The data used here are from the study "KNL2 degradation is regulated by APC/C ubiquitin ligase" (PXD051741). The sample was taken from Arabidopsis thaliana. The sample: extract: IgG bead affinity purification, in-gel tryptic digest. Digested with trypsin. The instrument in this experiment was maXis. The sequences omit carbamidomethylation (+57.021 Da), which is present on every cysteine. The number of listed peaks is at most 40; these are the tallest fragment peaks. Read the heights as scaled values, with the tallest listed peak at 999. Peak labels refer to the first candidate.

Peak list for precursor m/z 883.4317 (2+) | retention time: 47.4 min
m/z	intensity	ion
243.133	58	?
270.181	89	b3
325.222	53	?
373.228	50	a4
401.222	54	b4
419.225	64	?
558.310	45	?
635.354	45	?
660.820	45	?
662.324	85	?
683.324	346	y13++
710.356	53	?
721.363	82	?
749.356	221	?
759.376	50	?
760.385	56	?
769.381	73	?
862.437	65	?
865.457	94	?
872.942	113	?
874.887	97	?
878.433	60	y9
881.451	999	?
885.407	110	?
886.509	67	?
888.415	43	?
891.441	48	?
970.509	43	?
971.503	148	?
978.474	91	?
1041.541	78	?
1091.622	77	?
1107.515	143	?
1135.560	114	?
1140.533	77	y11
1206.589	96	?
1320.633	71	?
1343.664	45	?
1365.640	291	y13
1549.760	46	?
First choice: IVGMPQFDGSSGLSNTR 0.90
Mods: none
Elemental formula: C74H120N22O26S
Matched intensity: 22%
Order not fixed by the main ion series: I1-G3, P5-Q6, F7-D8, G9-R17